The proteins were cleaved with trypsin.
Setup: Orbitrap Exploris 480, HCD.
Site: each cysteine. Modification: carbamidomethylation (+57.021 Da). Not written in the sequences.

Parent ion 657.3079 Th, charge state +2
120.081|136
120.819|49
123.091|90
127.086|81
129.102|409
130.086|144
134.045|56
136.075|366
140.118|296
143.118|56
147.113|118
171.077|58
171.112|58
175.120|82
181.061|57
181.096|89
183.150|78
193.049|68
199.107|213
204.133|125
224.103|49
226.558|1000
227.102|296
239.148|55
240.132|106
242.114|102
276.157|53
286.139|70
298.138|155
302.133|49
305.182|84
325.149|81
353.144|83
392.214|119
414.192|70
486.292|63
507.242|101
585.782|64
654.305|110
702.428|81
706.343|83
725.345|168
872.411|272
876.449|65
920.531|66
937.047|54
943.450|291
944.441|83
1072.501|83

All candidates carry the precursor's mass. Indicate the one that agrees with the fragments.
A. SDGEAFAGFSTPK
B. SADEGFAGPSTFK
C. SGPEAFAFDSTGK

C fits best.

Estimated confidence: 90%
Annotation: 120.08 = immonium F; 129.10 = y1-18; 130.09 = y1-17; 147.11 = y1; 204.13 = y2; 224.10 = b3-18; 242.11 = b3; 298.14 = internal PEA; 305.18 = y3; 353.14 = b4-18; 392.21 = y4; 507.24 = y5; 654.31 = y6; 725.35 = y7; 872.41 = y8; 943.45 = y9; 1072.50 = y10